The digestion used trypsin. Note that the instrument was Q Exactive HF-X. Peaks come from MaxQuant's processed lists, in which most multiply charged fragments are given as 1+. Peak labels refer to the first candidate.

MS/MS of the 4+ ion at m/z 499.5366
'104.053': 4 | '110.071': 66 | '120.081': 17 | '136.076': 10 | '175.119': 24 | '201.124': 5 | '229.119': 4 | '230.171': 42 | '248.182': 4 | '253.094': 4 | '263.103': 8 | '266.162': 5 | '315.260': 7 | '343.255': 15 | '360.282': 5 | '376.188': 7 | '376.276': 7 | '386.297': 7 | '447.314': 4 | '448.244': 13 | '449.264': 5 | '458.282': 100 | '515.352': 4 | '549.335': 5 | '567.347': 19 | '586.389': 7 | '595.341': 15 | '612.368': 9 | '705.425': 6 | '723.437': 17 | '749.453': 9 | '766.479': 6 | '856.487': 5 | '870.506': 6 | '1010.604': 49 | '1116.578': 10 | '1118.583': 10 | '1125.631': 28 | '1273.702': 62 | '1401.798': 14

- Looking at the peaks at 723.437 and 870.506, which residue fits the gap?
  Gap 147.069: phenylalanine (F), residue mass 147.068.

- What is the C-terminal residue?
  Arginine [R].

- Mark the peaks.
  [(104.053, "M immonium"), (110.071, "H immonium"), (120.081, "F immonium"), (136.076, "Y immonium"), (175.119, "y1"), (201.124, "a2"), (229.119, "b2"), (230.171, "intact tag"), (253.094, "int(DH)"), (263.103, "int(FD)"), (376.188, "int(FDL)"), (449.264, "y5++"), (515.352, "y2-NH3"), (586.389, "y3-NH3"), (705.425, "b4-H2O"), (723.437, "b4"), (749.453, "y4-NH3"), (766.479, "y4"), (870.506, "b5"), (1010.604, "y6"), (1125.631, "y7")]

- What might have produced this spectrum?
    LDHK[+229.1629]FDLMYAK[+229.1629]R 0.99

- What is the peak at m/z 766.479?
  The peak at m/z 766.479 is y4: the last 4 residues (YAKR), charge 1+.

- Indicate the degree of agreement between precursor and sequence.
  Calculated m/z: 499.5367; error: -0.2 ppm.

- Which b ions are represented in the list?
  b2, b4 and b5.

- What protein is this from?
  Tubulin alpha chain-like 3 (TUBAL3, A6NHL2), residues 398 to 409 (other genes whose proteins hold it: 6).